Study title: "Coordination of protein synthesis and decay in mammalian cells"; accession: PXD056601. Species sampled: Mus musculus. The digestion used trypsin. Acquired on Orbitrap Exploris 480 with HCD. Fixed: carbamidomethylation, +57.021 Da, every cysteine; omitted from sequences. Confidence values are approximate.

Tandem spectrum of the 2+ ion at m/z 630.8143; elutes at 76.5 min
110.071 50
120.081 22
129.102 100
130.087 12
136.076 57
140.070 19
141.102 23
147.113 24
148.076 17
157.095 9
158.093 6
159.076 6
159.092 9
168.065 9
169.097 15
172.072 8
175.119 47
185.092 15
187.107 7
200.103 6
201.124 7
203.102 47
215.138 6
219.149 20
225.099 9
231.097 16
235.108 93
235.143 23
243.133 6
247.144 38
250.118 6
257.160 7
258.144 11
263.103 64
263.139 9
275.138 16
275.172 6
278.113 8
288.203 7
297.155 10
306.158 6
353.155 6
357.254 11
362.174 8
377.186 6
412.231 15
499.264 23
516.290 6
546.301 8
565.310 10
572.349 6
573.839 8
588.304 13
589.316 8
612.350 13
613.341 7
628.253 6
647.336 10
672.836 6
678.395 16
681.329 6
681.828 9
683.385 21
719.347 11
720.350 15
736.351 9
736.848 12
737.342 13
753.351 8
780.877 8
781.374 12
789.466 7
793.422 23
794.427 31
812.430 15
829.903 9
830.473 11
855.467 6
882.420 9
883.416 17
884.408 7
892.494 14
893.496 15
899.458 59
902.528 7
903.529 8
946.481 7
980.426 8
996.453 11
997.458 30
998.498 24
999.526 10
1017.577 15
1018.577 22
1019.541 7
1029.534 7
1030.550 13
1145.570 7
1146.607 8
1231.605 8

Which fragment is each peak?
| m/z | ion |
|---|---|
| 147.113 | y1 +K |
| 275.172 | y2 +Q |
| 412.231 | y3 +H |
| 499.264 | y4 +S |
| 612.350 | y5 +I |
| 683.385 | y6 +A |
| 812.430 | y7 +E |
| 899.458 | y8 +S |
| 263.103 | b2 +DF |
| 362.174 | b3 +V |
| 129.102 | y1-H2O |
| 130.087 | y1-NH3 |
| 257.160 | y2-H2O |
| 258.144 | y2-NH3 |
| 235.108 | a2 |
| 110.071 | imm(H) |
| 120.081 | imm(F) |

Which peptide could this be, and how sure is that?
DFVSEAISHQK 0.99
Probably mixed in: TEPAQSEDHVDIYNLR, 3+, precursor 629.63. Ions: y1 175.119, b2 231.097, y2 288.203, y4 565.310, y5 678.395, y6 793.422, y7 892.494